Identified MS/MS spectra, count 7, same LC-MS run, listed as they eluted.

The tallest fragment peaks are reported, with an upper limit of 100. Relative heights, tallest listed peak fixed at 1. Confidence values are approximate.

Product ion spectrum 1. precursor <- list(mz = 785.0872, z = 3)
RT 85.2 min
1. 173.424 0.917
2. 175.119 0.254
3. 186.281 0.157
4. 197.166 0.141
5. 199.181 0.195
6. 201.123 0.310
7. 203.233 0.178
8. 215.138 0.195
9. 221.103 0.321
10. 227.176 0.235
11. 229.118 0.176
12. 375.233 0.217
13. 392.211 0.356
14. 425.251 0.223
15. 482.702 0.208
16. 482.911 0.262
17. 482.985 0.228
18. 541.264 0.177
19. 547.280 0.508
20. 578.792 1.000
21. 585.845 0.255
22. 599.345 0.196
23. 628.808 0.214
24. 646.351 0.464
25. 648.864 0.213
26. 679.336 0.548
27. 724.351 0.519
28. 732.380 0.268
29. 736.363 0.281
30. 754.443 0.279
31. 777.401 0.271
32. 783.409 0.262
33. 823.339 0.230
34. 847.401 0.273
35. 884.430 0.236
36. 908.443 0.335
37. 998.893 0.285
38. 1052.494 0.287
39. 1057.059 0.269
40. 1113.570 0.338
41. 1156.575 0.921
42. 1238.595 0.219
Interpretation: KIEAAQLKESVPEFHVGDTVR
Reliability: good
Modifications: none
Protein: Large ribosomal subunit protein bL19 (rplS, C0D0S0)
Location: 28-48
Observed mass: 2352.240 Da
Order not fixed by the main ion series: K1-L7, E9-V11, P12-F14, G17-D18, T19-V20
Peak annotations:
175.12,y1
375.23,y3
392.21,y7++
547.28,y5
578.79,y10++
599.35,b11++
646.35,y6
736.36,y13++
754.44,b7
783.41,y7
1156.58,y10

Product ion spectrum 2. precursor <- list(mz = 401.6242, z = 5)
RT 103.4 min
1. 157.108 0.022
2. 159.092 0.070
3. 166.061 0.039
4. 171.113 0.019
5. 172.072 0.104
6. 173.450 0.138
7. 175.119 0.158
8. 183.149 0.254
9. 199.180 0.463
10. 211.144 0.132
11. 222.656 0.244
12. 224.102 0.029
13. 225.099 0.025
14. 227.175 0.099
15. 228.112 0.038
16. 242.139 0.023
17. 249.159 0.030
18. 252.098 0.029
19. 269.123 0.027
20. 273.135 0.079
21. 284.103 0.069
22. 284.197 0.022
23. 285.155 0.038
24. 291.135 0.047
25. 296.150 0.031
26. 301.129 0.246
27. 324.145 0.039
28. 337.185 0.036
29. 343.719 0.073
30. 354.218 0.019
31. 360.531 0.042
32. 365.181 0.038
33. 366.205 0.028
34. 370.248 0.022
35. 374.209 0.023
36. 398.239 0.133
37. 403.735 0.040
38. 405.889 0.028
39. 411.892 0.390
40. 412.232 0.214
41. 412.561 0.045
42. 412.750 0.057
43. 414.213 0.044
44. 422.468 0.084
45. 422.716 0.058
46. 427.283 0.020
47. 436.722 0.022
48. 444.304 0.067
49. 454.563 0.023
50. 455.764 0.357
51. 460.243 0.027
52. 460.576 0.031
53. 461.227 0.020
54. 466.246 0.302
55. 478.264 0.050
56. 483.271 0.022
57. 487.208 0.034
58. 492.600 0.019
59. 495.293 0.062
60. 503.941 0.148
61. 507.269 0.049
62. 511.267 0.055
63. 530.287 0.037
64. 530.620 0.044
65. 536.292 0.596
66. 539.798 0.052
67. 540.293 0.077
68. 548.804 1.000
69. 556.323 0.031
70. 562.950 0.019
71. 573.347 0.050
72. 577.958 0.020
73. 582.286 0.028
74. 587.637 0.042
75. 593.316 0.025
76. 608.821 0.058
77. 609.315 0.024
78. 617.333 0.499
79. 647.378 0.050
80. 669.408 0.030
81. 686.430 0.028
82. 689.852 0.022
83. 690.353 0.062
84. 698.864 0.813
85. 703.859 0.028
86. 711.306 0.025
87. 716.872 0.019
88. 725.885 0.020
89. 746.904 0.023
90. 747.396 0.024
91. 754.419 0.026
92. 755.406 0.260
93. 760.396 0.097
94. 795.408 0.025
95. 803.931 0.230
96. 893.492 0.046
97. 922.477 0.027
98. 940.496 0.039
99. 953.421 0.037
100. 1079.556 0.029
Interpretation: LIGNPLYHWSHLELRR
Reliability: firm
Modifications: none
Observed mass: 2003.085 Da
Order not fixed by the main ion series: S10-H11, L14-R15
Peak annotations:
157.11,y1-H2O
159.09,imm W
171.11,internal IG
172.07,internal GN
175.12,y1
183.15,internal PL-CO
199.18,a2
211.14,internal PL
222.66,y3++
225.10,internal SH
227.18,b2
269.12,internal GNP
273.14,internal YH-CO
284.20,b3
285.16,internal IGN
296.15,internal HW-CO
301.13,internal YH
324.15,internal HW
343.72,y5++
366.21,y8+++
370.25,a4
374.21,internal PLY
398.24,b4
403.74,y6-NH3++
411.89,y9+++
414.21,internal LYH
444.30,y3
455.76,y7++
466.25,y10+++
478.26,b5-NH3
487.21,internal YHW
495.29,b5
503.94,y11+++
511.27,internal PLYH
536.29,y12+++
539.80,y8-H2O++
540.29,y8-NH3++
548.80,y8++
556.32,y4-NH3
573.35,y4
593.32,y14+++
608.82,y9-NH3++
617.33,y9++
669.41,y5-NH3
686.43,y5
690.35,y10-NH3++
698.86,y10++
754.42,b7-NH3
755.41,y11++
803.93,y12++
893.49,y7-NH3

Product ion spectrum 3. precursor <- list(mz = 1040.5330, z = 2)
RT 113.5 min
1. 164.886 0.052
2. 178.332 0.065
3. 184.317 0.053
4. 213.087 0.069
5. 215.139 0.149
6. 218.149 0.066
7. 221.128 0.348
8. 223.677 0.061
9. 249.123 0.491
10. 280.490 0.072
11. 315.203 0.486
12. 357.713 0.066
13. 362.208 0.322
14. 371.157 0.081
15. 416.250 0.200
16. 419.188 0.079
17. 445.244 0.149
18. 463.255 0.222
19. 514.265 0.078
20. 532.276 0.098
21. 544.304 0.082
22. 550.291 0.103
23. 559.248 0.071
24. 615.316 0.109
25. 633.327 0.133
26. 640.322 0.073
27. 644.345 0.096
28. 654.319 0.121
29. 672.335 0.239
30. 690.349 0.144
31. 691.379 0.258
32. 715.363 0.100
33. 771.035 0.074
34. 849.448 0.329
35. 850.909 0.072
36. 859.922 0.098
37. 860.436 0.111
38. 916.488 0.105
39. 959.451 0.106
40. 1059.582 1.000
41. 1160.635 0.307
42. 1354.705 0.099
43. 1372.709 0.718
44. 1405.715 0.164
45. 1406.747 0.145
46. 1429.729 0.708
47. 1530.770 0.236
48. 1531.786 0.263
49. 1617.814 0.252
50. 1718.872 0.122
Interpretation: TFLTSTGPDTPLGTFQTPAK
Reliability: firm
Modifications: none
Protein: ErfK/YbiS/YcfS/YnhG (CLOSTASPAR_00589, C0CUE0)
Location: 362-381
Observed mass: 2079.051 Da
Order not fixed by the main ion series: T1-F2, P8-D9, P11-L12, G13-T14, A19-K20
Peak annotations:
213.09,internal PD
215.14,internal LT
218.15,y2
221.13,a2
249.12,b2
315.20,y3
362.21,b3
371.16,internal TGPD
416.25,y4
445.24,b4-H2O
463.26,b4
532.28,b5-H2O
544.30,y5
550.29,b5
633.33,b6-H2O
690.35,b7-H2O
691.38,y6
715.36,y14++
849.45,y8
859.92,y17++
916.49,y18++
1059.58,y10
1160.64,y11
1354.71,y13-H2O
1372.71,y13
1429.73,y14
1530.77,y15
1531.79,y15 iso1
1617.81,y16
1718.87,y17

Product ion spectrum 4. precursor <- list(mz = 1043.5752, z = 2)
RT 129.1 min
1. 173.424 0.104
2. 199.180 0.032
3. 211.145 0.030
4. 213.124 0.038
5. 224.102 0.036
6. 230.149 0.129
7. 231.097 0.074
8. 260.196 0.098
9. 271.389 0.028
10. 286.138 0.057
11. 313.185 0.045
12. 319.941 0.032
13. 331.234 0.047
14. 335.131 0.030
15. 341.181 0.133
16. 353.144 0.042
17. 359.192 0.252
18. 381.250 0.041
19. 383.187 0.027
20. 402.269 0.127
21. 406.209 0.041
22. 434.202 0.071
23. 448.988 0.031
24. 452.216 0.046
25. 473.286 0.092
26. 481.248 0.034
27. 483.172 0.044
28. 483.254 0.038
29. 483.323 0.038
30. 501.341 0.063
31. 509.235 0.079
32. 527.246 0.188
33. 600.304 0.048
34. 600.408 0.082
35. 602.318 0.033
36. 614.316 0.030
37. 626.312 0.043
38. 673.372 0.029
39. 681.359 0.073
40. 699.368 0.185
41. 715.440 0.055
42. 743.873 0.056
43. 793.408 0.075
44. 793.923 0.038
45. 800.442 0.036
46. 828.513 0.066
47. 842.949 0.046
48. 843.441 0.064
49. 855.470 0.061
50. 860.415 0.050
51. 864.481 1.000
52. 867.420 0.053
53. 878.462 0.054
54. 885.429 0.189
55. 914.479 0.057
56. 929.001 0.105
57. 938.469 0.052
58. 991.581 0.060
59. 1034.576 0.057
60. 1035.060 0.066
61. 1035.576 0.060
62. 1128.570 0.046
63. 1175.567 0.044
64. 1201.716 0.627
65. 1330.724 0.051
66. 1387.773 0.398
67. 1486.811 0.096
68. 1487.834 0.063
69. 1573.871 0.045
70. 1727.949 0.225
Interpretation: TKEPGSVGEPLYLDVVAALK
Reliability: firm
Modifications: none
Protein: Pyruvate:ferredoxin (Flavodoxin) oxidoreductase (nifJ, A0ABV1D9L2)
Location: 330-349
Observed mass: 2085.136 Da
Order not fixed by the main ion series: T1-K2, P4-G5, G8-E9, P10-L11, L19-K20
Peak annotations:
211.15,internal PL
213.12,b2-NH3
230.15,b2
260.20,y2
286.14,internal VGE
331.23,y3
341.18,b3-H2O
359.19,b3
402.27,y4
501.34,y5
527.25,internal PGSVGE
600.30,b6
600.41,y6
602.32,internal PLYLD
681.36,b7-H2O
699.37,b7
715.44,y7
743.87,b14++
793.41,b15++
828.51,y8
842.95,b16++
855.47,y17-H2O++
864.48,y17++
867.42,b9-H2O
878.46,b17++
885.43,b9
929.00,y18++
991.58,y9
1034.58,prec-H2O++
1035.06,prec-NH3++
1201.72,y11
1387.77,y13
1573.87,y15
1727.95,y17

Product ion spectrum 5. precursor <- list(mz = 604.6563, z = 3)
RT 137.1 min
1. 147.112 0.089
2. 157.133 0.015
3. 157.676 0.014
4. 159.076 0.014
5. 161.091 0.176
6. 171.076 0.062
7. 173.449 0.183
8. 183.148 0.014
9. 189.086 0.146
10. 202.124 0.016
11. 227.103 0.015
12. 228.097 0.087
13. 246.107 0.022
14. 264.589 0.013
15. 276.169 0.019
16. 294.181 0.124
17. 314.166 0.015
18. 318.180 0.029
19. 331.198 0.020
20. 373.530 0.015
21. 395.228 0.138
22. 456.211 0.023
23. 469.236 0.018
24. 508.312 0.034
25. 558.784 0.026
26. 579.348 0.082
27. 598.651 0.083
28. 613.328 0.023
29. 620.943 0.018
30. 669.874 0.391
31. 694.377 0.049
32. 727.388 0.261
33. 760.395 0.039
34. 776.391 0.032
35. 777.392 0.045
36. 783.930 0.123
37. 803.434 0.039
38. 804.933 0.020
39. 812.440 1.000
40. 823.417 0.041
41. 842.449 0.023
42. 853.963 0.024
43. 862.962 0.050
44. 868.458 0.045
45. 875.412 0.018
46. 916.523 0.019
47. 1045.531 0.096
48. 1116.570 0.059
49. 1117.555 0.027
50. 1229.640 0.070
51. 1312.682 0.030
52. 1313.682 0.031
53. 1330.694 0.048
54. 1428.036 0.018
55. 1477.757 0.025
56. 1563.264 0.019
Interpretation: STGLDLRVFEDAITFK
Reliability: firm
Modifications: none
Protein: PucR family transcriptional regulator (CLOSTASPAR_02610, C0D029)
Location: 330-345
Observed mass: 1810.947 Da
Order not fixed by the main ion series: R7-F9
Peak annotations:
147.11,y1
159.08,internal TG
161.09,a2
171.08,b2-H2O
189.09,b2
228.10,b3-H2O
246.11,b3
276.17,y2-H2O
294.18,y2
395.23,y3
456.21,b5-H2O
508.31,y4
579.35,y5
598.65,prec-H2O+++
613.33,y10++
669.87,y11++
694.38,y6
727.39,y12++
783.93,y13++
803.43,y14-H2O++
812.44,y14++
823.42,y7
853.96,y15-H2O++
862.96,y15++

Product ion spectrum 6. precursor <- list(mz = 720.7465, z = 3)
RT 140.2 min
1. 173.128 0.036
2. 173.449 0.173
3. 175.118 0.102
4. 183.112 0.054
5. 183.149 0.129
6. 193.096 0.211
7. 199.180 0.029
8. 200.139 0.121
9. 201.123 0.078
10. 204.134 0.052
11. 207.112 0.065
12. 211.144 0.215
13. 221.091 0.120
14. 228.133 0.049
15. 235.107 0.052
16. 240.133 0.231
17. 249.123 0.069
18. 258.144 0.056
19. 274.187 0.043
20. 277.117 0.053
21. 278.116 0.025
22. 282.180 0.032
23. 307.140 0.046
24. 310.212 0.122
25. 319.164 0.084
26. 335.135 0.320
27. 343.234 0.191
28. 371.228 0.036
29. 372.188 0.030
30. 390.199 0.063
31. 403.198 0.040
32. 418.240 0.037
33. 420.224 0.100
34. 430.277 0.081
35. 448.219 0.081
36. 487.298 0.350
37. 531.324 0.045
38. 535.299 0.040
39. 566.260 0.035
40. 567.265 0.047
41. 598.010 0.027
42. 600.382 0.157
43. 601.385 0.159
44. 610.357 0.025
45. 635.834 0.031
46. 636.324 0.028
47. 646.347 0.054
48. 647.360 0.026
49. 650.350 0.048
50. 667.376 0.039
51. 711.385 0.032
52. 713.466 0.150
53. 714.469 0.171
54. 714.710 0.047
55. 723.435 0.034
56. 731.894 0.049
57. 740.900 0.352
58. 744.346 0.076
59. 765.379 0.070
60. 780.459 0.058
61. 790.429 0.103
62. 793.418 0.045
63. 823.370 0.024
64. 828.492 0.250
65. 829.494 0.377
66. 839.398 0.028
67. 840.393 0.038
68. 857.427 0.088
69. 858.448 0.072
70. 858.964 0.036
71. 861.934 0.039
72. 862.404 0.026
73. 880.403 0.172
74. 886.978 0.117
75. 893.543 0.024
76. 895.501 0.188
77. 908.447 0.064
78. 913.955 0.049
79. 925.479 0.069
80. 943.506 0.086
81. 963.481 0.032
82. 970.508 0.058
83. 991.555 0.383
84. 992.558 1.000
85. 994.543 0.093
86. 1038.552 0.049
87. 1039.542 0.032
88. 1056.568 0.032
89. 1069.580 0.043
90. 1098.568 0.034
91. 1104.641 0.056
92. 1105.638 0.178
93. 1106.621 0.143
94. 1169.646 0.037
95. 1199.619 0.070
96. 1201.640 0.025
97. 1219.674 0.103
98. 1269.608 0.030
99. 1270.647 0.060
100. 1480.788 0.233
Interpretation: VTGIPIVPLATQIIC[+58.0055]GHTIR
Reliability: good
Observed mass: 2159.218 Da
Peak annotations:
173.13,a2
175.12,y1
183.11,b2-H2O
201.12,b2
240.13,b3-H2O
258.14,b3
282.18,internal PLA
310.21,internal PIV
343.23,a4
371.23,b4
635.83,y11++
731.89,y13-H2O++
740.90,y13++
744.35,y6
790.43,y14++
840.39,y7-NH3
857.43,y7
886.98,y16-NH3++
895.50,y16++
970.51,y8
1098.57,y9
1199.62,y10
1270.65,y11
1480.79,y13
Looks chimeric with: GYNIYDLIGGVVR (2+, m/z 719.89): b2 221.09, y2 274.19, b3 335.14, y4 430.28, b4 448.22, y5 487.30, y6 600.38, y7 713.47, y8 828.49, y9 991.56, y10 1104.64

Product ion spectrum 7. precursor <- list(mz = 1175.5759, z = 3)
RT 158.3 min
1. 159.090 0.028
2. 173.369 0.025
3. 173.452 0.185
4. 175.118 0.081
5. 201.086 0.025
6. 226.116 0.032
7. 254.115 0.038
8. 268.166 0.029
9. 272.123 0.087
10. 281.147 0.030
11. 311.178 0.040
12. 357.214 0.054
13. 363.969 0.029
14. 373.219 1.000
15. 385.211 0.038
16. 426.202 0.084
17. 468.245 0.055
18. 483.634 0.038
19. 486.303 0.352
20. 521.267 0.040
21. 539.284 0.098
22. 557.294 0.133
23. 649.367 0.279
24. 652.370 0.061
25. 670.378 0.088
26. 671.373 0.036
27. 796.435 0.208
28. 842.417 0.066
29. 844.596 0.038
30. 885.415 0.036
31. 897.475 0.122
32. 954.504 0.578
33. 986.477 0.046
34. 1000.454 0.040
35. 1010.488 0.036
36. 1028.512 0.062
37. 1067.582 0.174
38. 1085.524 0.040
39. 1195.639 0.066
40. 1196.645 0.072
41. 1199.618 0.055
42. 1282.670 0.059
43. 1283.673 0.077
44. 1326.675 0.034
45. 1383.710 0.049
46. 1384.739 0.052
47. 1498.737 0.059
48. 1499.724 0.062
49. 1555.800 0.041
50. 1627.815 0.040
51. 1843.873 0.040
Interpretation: EAAITALGDWGLQDIQSGAEDTSQLGTFYLPTR
Reliability: firm
Modifications: none
Protein: ABC transporter, solute-binding protein (CLOSTASPAR_03726, C0D385)
Location: 335-367
Observed mass: 3523.706 Da
Order not fixed by the main ion series: E1-A2, T5-A6, G8-D9, L12-Q13, D14-A19, P31-T32
Peak annotations:
159.09,imm W
175.12,y1
201.09,b2
254.12,b3-H2O
272.12,b3
357.21,a4
373.22,y3
385.21,b4
468.25,b5-H2O
486.30,y4
539.28,b6-H2O
557.29,b6
649.37,y5
652.37,b7-H2O
670.38,b7
796.44,y6
842.42,b9
897.48,y7
954.50,y8
1010.49,b10-H2O
1028.51,b10
1067.58,y9
1085.52,b11
1195.64,y10
1196.65,y10 iso1
1282.67,y11
1283.67,y11 iso1
1326.68,b13
1383.71,y12
1498.74,y13
1627.82,y14

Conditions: Conditions of this sample: material: cell lysate; treatment: vehicle (DMSO); time: 4 h. Cleavage enzyme: trypsin. The measurements were made on Orbitrap Fusion.